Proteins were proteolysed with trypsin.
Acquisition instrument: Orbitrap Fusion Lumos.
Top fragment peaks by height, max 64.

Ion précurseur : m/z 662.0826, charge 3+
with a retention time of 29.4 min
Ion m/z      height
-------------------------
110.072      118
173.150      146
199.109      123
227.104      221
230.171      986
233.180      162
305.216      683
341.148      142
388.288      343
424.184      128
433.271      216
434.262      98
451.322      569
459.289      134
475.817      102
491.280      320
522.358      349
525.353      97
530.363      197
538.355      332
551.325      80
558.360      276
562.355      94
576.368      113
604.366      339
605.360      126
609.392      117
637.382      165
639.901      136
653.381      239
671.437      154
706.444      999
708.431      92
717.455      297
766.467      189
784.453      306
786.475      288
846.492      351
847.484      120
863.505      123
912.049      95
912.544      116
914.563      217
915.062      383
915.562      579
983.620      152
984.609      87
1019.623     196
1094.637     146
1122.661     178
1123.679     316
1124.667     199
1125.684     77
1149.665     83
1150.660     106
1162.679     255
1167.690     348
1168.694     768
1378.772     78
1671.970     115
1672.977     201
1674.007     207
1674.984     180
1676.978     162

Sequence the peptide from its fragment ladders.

Precursor m/z 662.0826 at 3+ works out to 1983.226 Da neutral mass.

y ladder, read from the C-terminal end, beginning with water plus a proton (19.018):
y1 451.322: +432.304 = K(+304.21)
y2 522.358: +71.036 = A
y3 609.392: +87.034 = S
y4 706.444: +97.052 = P
Beyond the last y ion, up to the whole peptide (MH+): 1277.79 = a stretch of undetermined residues

b ladder, starting at 1.007 for a proton, read from the N-terminus:
b 491.280: +490.273 = a gap that fits W, or A + D, or E + G, after taking off the terminal +304.21 (order open)
b 604.366: +113.086 = L/I
b 717.455: +113.089 = L/I
b 846.492: +129.037 = E

Given the precursor mass, the b ion at 846.492 and the y ion at 706.444 break bonds that are 432.30 apart: K(+304.21)

Putting the steps together: <490.273>LLEK[+304.2071]PSAK[+304.2071]. This is not a full sequence. Mass does not tell L from I, so L stands for either.

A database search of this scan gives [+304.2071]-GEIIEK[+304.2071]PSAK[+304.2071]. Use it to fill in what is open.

490.273: [+304.2071]-GE, 490.271 by calculation
Its calculated mass is 1983.219 Da, and the precursor gives 1983.226.

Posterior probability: 0.99
Ions assigned:
| m/z | ion |
|---|---|
| 451.322 | y1 |
| 522.358 | y2 |
| 609.392 | y3 |
| 706.444 | y4 |
| 491.280 | b2 |
| 604.366 | b3 |
| 717.455 | b4 |
| 846.492 | b5 |
| 639.901 | b6 2+ |
| 576.368 | a3 |
| 305.216 | tag ion |